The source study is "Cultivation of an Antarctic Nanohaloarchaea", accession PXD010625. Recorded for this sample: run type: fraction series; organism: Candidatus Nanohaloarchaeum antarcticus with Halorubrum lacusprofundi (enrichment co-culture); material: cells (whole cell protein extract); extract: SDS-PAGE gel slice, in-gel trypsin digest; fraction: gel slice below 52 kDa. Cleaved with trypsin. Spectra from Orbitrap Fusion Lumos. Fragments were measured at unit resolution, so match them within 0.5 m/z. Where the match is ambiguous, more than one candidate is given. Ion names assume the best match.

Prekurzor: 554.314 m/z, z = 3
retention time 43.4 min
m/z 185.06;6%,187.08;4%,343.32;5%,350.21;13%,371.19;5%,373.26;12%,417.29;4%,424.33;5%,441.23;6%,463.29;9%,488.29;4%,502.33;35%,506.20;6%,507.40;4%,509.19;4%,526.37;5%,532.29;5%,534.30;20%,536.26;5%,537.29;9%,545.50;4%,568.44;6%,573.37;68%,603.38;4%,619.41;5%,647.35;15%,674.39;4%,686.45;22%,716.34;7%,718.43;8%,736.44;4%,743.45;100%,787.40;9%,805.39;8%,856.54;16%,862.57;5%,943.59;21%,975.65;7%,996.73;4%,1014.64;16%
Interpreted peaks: 373.26 is y3, 502.33 is y4, 573.37 is y5, 686.45 is y6, 743.45 is y7, 856.54 is y8, 943.59 is y9, 1014.64 is y10, 187.08 is b2, 350.21 is b3, 463.29 is b4, 534.30 is b5, 647.35 is b6, 718.43 is b7, 805.39 is b8, 975.65 is b10, 488.29 is b10²⁺, 787.40 is b8-H2O, 619.41 is a6
Proposed peptide: ADYLAIASLGLAEVVR - almost certain, 99%
Modifications: none
Chemical formula: C75H125N19O23
Bond coverage: 12 of 15
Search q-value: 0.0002
Residues the ladder does not order: A1-D2, V14-R16